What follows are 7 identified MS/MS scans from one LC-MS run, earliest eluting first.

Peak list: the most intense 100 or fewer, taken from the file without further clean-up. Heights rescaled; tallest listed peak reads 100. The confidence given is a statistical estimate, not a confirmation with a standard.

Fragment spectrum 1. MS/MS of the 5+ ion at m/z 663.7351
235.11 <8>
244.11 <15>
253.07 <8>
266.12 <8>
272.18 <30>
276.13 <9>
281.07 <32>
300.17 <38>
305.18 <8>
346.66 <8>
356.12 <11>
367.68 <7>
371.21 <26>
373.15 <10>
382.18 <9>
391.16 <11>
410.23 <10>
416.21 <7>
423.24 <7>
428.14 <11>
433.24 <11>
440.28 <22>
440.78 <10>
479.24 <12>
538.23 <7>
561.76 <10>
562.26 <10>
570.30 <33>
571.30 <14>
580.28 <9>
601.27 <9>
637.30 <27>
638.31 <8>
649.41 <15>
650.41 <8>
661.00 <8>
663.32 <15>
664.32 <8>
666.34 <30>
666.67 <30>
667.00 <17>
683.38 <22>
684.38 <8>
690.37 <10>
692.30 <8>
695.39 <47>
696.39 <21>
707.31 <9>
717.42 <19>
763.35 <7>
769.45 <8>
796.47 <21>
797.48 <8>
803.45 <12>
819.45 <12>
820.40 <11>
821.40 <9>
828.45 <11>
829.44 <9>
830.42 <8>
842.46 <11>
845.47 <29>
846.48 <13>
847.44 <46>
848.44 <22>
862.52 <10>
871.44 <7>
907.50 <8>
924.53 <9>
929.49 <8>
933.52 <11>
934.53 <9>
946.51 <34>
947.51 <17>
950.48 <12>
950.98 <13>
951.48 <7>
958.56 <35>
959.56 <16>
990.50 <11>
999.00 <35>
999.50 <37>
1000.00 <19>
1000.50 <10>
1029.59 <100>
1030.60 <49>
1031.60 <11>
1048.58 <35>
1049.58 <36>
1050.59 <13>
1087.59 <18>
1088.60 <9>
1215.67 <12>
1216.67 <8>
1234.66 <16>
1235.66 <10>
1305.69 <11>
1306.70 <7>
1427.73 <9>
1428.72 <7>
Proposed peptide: VNHQTGPIVWGEPGTNGQHAFYQLIHQGTK - 0.99
Interpreted peaks: y3 at 305.18, b7++ at 367.68, int. WGE at 373.15, int. AFY at 382.18, y4-NH3 at 416.21, y4 at 433.24, b4 at 479.24, y5 at 570.30, y5 M+1 at 571.30, b5 at 580.28, b6 at 637.30, b6 M+1 at 638.31, y18+++ at 666.34, y18+++ M+1 at 666.67, y18+++ M+2 at 667.00, y6 at 683.38, y6 M+1 at 684.38, y7 at 796.47, y7 M+1 at 797.48, a8 at 819.45, b8-H2O at 829.44, b8-NH3 at 830.42, b8 at 847.44, b8 M+1 at 848.44, y15++ at 871.44, y8-NH3 at 907.50, y8 at 924.53, b9-NH3 at 929.49, b9 at 946.51, b9 M+1 at 947.51, y17++ at 950.48, y17++ M+1 at 950.98, y17++ M+2 at 951.48, y18-NH3++ at 990.50, y18++ at 999.00, y18++ M+1 at 999.50, y18++ M+2 at 1000.00, y18++ M+3 at 1000.50, y9 at 1087.59, y9 M+1 at 1088.60, y10 at 1234.66, y10 M+1 at 1235.66, y11 at 1305.69, y11 M+1 at 1306.70
Another precursor seems to contribute: FQDANVLLTFR/2 at m/z 662.36, with b2 at 276.13, b3 at 391.16, y3 at 423.24, y5 at 649.41, y7 at 862.52, y9 at 1048.58

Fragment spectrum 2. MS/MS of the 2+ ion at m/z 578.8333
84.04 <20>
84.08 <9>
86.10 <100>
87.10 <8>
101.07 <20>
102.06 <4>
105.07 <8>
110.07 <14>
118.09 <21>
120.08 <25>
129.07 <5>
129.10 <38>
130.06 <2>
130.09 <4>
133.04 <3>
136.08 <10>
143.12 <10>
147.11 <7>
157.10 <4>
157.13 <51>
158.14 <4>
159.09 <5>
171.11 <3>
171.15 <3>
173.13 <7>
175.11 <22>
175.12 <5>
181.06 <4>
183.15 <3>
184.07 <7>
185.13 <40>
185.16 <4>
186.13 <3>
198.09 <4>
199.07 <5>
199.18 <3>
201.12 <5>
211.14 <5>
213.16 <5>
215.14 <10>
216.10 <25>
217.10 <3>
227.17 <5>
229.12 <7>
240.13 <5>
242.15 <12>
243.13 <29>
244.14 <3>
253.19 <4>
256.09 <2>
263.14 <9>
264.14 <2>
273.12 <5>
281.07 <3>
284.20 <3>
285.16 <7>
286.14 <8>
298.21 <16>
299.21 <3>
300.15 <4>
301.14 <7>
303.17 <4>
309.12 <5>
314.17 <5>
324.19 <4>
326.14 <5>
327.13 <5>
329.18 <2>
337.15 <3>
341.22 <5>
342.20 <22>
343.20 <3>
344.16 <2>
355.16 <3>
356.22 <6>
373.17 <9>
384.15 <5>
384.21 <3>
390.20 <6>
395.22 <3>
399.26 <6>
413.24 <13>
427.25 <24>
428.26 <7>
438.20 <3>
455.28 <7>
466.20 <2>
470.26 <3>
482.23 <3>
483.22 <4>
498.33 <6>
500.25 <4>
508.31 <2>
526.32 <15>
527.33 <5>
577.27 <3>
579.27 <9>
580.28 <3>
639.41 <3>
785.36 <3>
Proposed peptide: AILEVLQSQGV - 0.99
Interpreted peaks: Imm-E-H2O at 84.04, Imm-L/I at 86.10, Imm-L/I M+1 at 87.10, Imm-Q at 101.07, Imm-E at 102.06, y1 at 118.09, y2-H2O at 157.10, a2 at 157.13, a2 M+1 at 158.14, y2 at 175.11, b2 at 185.13, b2 M+1 at 186.13, int. SQG at 273.12, y3-H2O at 285.16, y3-NH3 at 286.14, b3 at 298.21, b3 M+1 at 299.21, y3 at 303.17, int. LEV-H2O at 324.19, int. LQS at 329.18, int. VLQ at 341.22, int. LEV at 342.20, int. LEV M+1 at 343.20, int. QSQ at 344.16, int. ILE at 356.22, y4-NH3 at 373.17, y4 at 390.20, a4 at 399.26, b4 at 427.25, b4 M+1 at 428.26, int. ILEV at 455.28, int. EVLQ at 470.26, a5 at 498.33, y5-H2O at 500.25, b5-H2O at 508.31, b5 at 526.32, b5 M+1 at 527.33, b6 at 639.41

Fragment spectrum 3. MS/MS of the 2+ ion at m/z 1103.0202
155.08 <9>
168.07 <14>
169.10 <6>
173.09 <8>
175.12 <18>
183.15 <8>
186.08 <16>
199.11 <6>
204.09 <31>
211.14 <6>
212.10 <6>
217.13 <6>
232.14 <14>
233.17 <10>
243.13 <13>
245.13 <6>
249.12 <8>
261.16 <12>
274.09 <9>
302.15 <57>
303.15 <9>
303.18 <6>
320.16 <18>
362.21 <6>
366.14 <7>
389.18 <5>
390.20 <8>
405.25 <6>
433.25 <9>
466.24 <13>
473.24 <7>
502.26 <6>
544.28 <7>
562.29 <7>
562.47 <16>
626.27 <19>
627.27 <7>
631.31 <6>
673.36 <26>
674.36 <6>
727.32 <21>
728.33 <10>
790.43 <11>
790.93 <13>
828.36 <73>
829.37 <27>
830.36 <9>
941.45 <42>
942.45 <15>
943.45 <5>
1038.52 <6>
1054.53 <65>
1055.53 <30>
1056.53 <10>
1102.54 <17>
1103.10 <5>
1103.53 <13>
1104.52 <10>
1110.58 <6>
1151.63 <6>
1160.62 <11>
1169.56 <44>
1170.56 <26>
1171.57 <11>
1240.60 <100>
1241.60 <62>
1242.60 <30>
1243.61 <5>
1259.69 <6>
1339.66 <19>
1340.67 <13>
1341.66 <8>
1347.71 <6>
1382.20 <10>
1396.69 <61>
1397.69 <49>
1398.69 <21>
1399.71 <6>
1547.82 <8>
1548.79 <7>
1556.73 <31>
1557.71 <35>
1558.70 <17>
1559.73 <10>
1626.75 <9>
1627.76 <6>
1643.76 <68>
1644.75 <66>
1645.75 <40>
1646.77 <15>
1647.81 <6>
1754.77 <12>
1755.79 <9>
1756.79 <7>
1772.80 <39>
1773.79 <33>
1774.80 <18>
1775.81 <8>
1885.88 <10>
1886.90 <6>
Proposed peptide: ATFLESC(cam)GVADLITTC(cam)YAGR - 0.99
Interpreted peaks: b2-H2O at 155.08, b2 at 173.09, y1 at 175.12, y2 at 232.14, int. FL-CO at 233.17, int. LE at 243.13, int. TF at 249.12, int. FL at 261.16, b3-H2O at 302.15, b3-H2O M+1 at 303.15, y3 at 303.18, b3 at 320.16, int. TFL at 362.21, int. FLE at 390.20, a4 at 405.25, b4 at 433.25, y4 at 466.24, b5-H2O at 544.28, b5 at 562.29, y5 at 626.27, y5 M+1 at 627.27, b6-H2O at 631.31, y6 at 727.32, y6 M+1 at 728.33, y7 at 828.36, y7 M+1 at 829.37, y8 at 941.45, y8 M+1 at 942.45, y8 M+2 at 943.45, y9 at 1054.53, y9 M+1 at 1055.53, y9 M+2 at 1056.53, y10 at 1169.56, y10 M+1 at 1170.56, y10 M+2 at 1171.57, y11 at 1240.60, y11 M+1 at 1241.60, y11 M+2 at 1242.60, y11 M+3 at 1243.61, y12 at 1339.66, y13 at 1396.69, y13 M+1 at 1397.69, y13 M+2 at 1398.69, y14 at 1556.73, y15 at 1643.76, y15 M+1 at 1644.75, y15 M+2 at 1645.75, y16-H2O at 1754.77, y16 at 1772.80, y16 M+1 at 1773.79, y16 M+2 at 1774.80, y16 M+3 at 1775.81, y17 at 1885.88

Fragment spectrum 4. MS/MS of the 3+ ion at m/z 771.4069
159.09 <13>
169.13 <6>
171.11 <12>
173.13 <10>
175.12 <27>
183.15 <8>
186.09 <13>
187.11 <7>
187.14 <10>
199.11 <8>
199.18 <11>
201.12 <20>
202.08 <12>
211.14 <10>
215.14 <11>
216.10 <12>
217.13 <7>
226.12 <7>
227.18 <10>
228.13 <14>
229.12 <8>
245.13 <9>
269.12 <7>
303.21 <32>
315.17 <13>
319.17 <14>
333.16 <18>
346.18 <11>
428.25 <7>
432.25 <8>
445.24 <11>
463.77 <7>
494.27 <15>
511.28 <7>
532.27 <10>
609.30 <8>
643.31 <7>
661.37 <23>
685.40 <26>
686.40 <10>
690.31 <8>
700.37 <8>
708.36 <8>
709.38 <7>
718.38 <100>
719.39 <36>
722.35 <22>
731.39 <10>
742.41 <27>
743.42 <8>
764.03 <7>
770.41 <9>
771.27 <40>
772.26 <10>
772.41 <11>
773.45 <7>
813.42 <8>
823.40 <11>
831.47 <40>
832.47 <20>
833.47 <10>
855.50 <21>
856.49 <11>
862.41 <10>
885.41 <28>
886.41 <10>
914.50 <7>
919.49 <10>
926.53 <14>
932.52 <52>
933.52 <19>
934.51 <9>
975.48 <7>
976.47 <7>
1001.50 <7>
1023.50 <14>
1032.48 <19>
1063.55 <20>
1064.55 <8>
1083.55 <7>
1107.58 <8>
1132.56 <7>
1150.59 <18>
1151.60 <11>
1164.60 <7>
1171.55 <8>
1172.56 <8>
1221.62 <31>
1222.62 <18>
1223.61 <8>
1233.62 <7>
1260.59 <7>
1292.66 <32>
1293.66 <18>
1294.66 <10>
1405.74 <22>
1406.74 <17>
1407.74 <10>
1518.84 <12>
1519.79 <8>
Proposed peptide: NAFFSNIILAGGSTSFPGLDKR - 0.99
Interpreted peaks: y1 at 175.12, b2 at 186.09, y2 at 303.21, b3 at 333.16, y6 at 685.40, y8 at 919.49, y10 at 1107.58, y11 at 1164.60, y12 at 1221.62, y12 M+1 at 1222.62, b13 at 1292.66, b13 M+1 at 1293.66, b13 M+2 at 1294.66, y14 at 1405.74, y14 M+1 at 1406.74, y14 M+2 at 1407.74, y15 at 1518.84

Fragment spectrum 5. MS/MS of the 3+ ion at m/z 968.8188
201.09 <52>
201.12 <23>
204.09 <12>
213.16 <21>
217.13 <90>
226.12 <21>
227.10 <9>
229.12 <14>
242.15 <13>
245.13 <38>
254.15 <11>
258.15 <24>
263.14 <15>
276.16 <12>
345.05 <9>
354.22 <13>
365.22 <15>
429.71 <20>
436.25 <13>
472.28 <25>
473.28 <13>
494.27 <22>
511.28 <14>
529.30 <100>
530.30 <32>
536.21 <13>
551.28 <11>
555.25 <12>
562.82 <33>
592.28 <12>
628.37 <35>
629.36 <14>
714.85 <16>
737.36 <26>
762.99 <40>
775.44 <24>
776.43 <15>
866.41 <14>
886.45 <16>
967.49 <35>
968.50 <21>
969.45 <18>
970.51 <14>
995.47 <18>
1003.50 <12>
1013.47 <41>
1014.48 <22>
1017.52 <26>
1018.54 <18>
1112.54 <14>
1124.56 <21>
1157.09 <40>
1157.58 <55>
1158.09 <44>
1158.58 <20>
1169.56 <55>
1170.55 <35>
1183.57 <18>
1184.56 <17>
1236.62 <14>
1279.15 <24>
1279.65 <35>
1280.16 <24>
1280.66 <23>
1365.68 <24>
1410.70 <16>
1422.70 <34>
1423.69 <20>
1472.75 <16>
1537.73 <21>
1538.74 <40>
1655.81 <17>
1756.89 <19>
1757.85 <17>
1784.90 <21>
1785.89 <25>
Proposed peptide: EAFPFPEISRDELNEINQFVGPVEK - 0.90
Interpreted peaks: b2 at 201.09, int. VGP at 254.15, y2-H2O at 258.15, y2 at 276.16, y4 at 472.28, y4 M+1 at 473.28, y5-H2O at 511.28, y5 at 529.30, y5 M+1 at 530.30, b5 at 592.28, y6 at 628.37, y6 M+1 at 629.36, y7 at 775.44, y7 M+1 at 776.43, y20++ at 1157.09, y22++ at 1279.15, y22++ M+1 at 1279.65, y22++ M+2 at 1280.16, y22++ M+3 at 1280.66

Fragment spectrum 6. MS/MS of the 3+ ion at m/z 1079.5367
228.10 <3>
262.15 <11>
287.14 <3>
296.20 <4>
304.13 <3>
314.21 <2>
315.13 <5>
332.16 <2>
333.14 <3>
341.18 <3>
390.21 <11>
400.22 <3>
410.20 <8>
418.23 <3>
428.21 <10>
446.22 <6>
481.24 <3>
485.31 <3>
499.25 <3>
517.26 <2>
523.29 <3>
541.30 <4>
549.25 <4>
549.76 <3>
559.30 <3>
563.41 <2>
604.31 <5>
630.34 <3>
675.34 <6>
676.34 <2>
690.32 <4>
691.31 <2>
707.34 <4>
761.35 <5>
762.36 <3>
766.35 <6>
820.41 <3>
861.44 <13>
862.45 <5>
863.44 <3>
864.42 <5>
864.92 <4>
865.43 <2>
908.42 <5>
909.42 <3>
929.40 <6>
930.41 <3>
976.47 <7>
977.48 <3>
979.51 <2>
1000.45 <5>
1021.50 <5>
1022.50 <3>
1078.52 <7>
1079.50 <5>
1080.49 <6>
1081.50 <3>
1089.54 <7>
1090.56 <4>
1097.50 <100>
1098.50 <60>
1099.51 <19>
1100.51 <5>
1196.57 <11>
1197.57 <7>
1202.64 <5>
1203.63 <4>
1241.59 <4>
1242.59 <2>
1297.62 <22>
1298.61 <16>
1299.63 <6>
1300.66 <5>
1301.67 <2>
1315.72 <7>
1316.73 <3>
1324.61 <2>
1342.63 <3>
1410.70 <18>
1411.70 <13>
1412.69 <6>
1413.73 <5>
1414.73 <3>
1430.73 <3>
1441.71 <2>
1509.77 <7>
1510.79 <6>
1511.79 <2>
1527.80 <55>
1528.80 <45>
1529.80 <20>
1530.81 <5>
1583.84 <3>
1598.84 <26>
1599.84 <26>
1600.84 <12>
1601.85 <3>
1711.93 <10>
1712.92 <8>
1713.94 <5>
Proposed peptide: MKETAEAFLGYTVTNAVITVPAYFNDSQR - 0.99
Interpreted peaks: int. TNA at 287.14, int. VIT-H2O at 296.20, int. VIT at 314.21, int. PAY at 332.16, y3 at 390.21, y9++ at 549.25, y9++ M+1 at 549.76, b6 at 690.32, b7 at 761.35, b7 M+1 at 762.36, y6 at 766.35, b16++ at 864.42, b16++ M+1 at 864.92, b8 at 908.42, b8 M+1 at 909.42, y7 at 929.40, y7 M+1 at 930.41, y8 at 1000.45, b9 at 1021.50, b9 M+1 at 1022.50, y9 at 1097.50, y9 M+1 at 1098.50, y9 M+2 at 1099.51, y9 M+3 at 1100.51, y10 at 1196.57, y10 M+1 at 1197.57, b11 at 1241.59, b11 M+1 at 1242.59, y11 at 1297.62, y11 M+1 at 1298.61, y11 M+2 at 1299.63, b24-H2O++ at 1300.66, b12-H2O at 1324.61, b12 at 1342.63, y12 at 1410.70, y12 M+1 at 1411.70, b13 at 1441.71, y13 at 1509.77, y13 M+1 at 1510.79, y13 M+2 at 1511.79
Another precursor seems to contribute: SSASLIAPDLLLDSVAGAVDSR/2 at m/z 1079.07, with y2 at 262.15, b4 at 333.14, b5 at 446.22, y6 at 604.31, y7 at 675.34, y9 at 861.44, y10 at 976.47, y12 at 1202.64, y13 at 1315.72, y15 at 1527.80, y16 at 1598.84, y17 at 1711.93

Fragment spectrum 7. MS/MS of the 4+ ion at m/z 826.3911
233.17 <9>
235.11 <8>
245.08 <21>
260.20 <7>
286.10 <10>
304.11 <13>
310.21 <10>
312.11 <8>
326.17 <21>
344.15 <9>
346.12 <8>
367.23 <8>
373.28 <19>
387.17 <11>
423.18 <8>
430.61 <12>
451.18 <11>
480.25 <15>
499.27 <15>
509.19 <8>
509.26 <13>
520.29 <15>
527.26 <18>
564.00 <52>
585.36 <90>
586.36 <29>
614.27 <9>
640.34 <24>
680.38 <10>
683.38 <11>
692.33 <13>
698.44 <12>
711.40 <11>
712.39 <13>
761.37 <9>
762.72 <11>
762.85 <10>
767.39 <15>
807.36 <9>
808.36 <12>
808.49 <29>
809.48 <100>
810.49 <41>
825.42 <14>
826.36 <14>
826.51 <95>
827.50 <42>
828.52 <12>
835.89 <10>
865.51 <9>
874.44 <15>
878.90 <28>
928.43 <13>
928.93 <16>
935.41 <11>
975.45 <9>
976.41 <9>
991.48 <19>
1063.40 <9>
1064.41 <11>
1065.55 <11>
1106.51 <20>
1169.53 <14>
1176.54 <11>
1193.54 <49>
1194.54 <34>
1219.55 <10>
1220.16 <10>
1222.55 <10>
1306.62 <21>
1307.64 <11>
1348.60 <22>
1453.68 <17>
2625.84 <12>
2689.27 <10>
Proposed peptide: GPMAGILAYTEDEVVSTDFLSDSHSSIFDAK - 0.99
Interpreted peaks: int. STD-H2O at 286.10, int. STD at 304.11, int. TED at 346.12, int. STDF at 451.18, y4 at 480.25, a6 at 499.27, int. YTED at 509.19, b6-H2O at 509.26, b6 at 527.26, b7 at 640.34, y7 at 767.39, b9 at 874.44, y16++ at 878.90, y17++ at 928.43, y17++ M+1 at 928.93, y9 at 991.48, y10 at 1106.51, y11 at 1193.54, y11 M+1 at 1194.54, b12 at 1219.55, y12 at 1306.62, b13 at 1348.60, y13 at 1453.68

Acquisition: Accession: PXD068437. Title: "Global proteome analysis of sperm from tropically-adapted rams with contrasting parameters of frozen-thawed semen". Sampled organism(s): Ovis aries. Recorded for this sample: strain: hair sheep. Peptides were generated by digestion with trypsin. Source instrument: Q Exactive Plus.